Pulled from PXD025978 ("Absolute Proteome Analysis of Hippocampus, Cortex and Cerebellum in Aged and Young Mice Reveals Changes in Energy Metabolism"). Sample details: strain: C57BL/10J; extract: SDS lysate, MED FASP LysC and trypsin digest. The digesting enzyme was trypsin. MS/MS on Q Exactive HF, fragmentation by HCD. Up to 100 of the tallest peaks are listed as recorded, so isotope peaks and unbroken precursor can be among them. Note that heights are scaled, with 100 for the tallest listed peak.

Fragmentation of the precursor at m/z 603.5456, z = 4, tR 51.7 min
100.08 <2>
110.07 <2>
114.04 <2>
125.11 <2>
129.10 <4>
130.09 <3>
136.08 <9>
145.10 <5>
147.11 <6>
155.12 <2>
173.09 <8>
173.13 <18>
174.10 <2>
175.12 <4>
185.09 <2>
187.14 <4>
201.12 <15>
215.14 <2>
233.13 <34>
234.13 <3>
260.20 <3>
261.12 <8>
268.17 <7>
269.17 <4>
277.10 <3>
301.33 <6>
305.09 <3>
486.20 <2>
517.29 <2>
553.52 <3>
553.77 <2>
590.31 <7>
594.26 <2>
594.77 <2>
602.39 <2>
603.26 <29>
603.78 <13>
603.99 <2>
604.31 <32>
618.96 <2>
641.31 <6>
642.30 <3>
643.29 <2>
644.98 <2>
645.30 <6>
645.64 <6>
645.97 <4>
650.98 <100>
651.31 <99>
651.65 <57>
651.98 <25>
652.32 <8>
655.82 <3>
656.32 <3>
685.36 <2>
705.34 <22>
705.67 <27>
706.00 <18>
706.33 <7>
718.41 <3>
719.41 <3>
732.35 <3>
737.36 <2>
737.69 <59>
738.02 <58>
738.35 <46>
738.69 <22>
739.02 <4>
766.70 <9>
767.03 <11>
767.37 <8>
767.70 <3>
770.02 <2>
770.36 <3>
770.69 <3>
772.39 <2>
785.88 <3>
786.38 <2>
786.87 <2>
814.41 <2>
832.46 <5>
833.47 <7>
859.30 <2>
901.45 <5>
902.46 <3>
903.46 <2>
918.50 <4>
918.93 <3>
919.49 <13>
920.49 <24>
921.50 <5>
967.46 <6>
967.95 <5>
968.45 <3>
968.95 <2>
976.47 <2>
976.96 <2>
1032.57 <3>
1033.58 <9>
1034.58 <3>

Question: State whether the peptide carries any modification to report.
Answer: No, none.

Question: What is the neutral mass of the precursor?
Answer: Applying (m/z − 1.00728) × 4 yields 2410.153 Da.

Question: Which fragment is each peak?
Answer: 650.98 [y17^3] | 651.31 [y17^3 iso1] | 737.69 [y19^3] | 738.02 [y19^3 iso1] | 651.65 [y17^3 iso2] | 738.35 [y19^3 iso2] | 233.13 [internal-PY-CO] | 705.67 [y18^3 iso1] | 651.98 [y17^3 iso3] | 705.34 [y18^3] | 738.69 [y19^3 iso3] | 173.13 [a2] | 706.00 [y18^3 iso2] | 201.12 [b2] | 767.03 [y20^3 iso1] | 136.08 [imm(Y)] | 766.70 [y20^3] | 261.12 [internal-PY] | 767.37 [y20^3 iso2] | 706.33 [y18^3 iso3] | 967.46 [y17-NH3^2] | 641.31 [y5] | 175.12 [y1] | 553.52 [y19^4] | 767.70 [y20^3 iso3] | 234.13 [internal-PY-CO iso1] | 656.32 [internal-PSSPMR] | 918.93 [y16-NH3^2] | 685.36 [b12^2] | 185.09 [internal-SP] | 553.77 [y19^4 iso1]

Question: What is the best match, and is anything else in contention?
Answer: LSPYPSSPMRRPQSADAYMTR (0.98)